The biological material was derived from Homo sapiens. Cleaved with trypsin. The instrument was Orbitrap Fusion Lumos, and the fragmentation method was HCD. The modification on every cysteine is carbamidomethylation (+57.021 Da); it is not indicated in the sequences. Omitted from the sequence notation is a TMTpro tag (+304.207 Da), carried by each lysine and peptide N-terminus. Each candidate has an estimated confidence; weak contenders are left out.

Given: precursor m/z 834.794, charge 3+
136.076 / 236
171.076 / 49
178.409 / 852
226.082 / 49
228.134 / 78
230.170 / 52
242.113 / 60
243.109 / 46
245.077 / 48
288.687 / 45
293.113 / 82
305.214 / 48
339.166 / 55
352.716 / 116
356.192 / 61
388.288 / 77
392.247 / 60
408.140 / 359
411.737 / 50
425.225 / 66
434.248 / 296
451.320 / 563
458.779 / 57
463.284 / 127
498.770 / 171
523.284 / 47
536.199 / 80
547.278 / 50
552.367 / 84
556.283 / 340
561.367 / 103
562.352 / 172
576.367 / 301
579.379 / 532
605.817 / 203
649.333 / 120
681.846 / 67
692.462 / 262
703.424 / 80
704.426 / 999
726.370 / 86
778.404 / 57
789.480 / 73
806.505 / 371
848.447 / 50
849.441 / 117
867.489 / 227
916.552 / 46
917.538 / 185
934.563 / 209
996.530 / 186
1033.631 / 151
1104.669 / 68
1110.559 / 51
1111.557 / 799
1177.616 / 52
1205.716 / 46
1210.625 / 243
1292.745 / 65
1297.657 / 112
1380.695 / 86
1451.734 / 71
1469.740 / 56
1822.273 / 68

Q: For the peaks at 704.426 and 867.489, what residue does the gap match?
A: That is a gap of 163.063, so it matches tyrosine (Y) (residue mass 163.063).

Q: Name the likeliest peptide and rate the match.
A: SALQYEDVSTAVQNLQK (0.99)

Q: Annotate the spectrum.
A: 451.320 is y1 +K; 579.379 is y2 +Q; 692.462 is y3 +L; 806.505 is y4 +N; 934.563 is y5 +Q; 1033.631 is y6 +V; 1104.669 is y7 +A; 1205.716 is y8 +T; 1292.745 is y9 +S; 392.247 is b1 +S; 463.284 is b2 +A; 576.367 is b3 +L; 704.426 is b4 +Q; 867.489 is b5 +Y; 996.530 is b6 +E; 1111.557 is b7 +D; 1210.625 is b8 +V; 1297.657 is b9 +S; 1469.740 is b11 +TA; 561.367 is y2-H2O; 562.352 is y2-NH3; 789.480 is y4-NH3; 917.538 is y5-NH3; 1380.695 is b10-H2O; 1451.734 is b11-H2O; 228.134 is VQ internal; 243.109 is QN internal; 245.077 is ED internal; 293.113 is YE internal; 356.192 is QNL internal; 408.140 is YED internal; 536.199 is QYED internal; 136.076 is imm(Y); 305.214 is tag ion

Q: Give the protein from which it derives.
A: Vacuolar protein sorting-associated protein VTA1 homolog (VTA1, Q9NP79), residues 281 to 297.

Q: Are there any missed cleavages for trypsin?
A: There are none.

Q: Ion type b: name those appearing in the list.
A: b1, b2, b3, b4, b5, b6, b7, b8, b9 and b11.